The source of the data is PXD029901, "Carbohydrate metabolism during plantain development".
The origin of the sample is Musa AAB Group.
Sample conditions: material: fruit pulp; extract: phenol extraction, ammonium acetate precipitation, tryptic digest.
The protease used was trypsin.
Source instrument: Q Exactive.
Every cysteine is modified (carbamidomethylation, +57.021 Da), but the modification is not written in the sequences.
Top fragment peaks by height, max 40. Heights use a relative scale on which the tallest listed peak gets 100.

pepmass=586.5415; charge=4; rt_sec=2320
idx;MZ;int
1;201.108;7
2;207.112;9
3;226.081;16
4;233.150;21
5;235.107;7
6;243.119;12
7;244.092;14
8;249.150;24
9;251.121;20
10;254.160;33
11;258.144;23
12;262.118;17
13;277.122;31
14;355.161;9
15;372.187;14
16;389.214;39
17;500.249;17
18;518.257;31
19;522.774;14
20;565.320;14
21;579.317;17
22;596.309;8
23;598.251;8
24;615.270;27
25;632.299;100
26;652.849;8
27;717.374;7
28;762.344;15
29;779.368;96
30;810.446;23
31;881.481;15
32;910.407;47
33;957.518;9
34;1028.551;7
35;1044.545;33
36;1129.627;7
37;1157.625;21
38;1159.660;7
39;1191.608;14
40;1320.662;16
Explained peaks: 389.21 -> y3; 518.26 -> y4; 632.30 -> y5; 779.37 -> y6; 910.41 -> y7; 254.16 -> b2; 810.45 -> b7; 881.48 -> b8; 1044.55 -> b9; 522.77 -> b9^2+; 1157.63 -> b10; 579.32 -> b10^2+; 652.85 -> b11^2+; 717.37 -> b12^2+; 258.14 -> y2-17; 372.19 -> y3-17; 500.25 -> y4-18; 251.12 -> y4-17^2+; 615.27 -> y5-17; 762.34 -> y6-17; 1129.63 -> a10; 207.11 -> internal AY-28; 226.08 -> internal NE-18; 235.11 -> internal AY; 244.09 -> internal NE; 262.12 -> internal FN
Rank 1: RPGKEIEAYIFEMFNENQK (0.99)
Modifications: none
Chemical formula: C105H159N27O32S
Theoretical neutral mass: 2342.1365 Da
Precursor mass error: +0.2 ppm
Matched intensity: 78%
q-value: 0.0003
Residues the ladder does not order: R1-P2, G3-E7, N17-K19